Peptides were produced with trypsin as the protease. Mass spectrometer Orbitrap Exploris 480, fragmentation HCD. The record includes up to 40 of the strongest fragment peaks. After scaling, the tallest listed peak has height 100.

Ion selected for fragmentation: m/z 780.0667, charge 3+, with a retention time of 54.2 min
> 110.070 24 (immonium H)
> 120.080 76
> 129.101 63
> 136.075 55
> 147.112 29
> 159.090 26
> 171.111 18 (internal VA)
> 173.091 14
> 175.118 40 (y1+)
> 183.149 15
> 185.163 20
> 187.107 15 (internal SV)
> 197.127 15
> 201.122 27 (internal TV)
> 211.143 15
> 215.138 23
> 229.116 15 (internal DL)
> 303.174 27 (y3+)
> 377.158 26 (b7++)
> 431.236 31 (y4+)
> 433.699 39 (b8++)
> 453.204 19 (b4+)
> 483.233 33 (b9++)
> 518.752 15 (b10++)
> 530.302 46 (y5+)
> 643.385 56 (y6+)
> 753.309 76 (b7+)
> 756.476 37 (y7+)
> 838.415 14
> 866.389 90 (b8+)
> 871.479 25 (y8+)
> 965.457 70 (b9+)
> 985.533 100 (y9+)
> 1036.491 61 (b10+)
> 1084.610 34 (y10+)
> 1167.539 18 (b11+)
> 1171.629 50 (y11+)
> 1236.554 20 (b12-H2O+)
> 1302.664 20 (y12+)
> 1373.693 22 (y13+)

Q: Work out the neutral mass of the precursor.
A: With 1.00728 as the proton mass, (m/z − 1.00728) × 3 = 2337.178 Da.

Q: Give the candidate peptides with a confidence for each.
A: HDTVGQDLVAMSVNDILVQGAR
Certainty: almost certain, 99%